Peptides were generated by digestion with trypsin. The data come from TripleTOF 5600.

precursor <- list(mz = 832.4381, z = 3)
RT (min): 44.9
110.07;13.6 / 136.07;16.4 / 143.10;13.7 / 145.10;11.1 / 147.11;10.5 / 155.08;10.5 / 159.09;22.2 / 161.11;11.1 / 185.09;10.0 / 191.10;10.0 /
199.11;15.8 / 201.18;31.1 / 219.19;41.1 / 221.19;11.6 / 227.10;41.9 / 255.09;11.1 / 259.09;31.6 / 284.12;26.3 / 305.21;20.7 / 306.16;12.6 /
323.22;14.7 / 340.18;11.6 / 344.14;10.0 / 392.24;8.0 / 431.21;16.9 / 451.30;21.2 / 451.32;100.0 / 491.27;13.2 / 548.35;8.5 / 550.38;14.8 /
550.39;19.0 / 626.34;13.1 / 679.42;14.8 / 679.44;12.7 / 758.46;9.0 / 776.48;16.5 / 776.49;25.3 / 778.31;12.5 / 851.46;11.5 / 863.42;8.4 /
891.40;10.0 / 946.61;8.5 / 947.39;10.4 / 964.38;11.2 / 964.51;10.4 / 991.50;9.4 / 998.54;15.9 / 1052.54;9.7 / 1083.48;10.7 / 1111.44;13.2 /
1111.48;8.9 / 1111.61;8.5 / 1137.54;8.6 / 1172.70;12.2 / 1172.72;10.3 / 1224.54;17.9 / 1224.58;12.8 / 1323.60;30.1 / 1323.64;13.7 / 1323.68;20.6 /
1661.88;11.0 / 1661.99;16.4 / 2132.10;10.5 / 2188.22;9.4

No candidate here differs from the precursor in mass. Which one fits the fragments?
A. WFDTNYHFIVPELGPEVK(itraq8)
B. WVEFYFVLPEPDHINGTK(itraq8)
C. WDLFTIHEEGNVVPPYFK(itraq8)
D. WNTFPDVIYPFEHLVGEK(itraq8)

A
b and y ions matched to peaks: 10 for A, 1 for B, 1 for C and 1 for D.

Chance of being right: 99%
Marked peaks:
m/z 110.07: immonium H
m/z 136.07: immonium Y
m/z 159.09: immonium W
m/z 284.12: internal GPE
m/z 305.21: whole tag
m/z 306.16: a2+
m/z 451.32: y1+
m/z 550.39: y2+
m/z 679.44: y3+
m/z 758.46: y4-H2O+
m/z 776.48: y4+
m/z 946.61: y6+
m/z 964.38: b7+
m/z 1083.48: a8+
m/z 1111.48: b8+
m/z 1172.70: y8+
m/z 1224.54: b9+
m/z 1323.60: b10+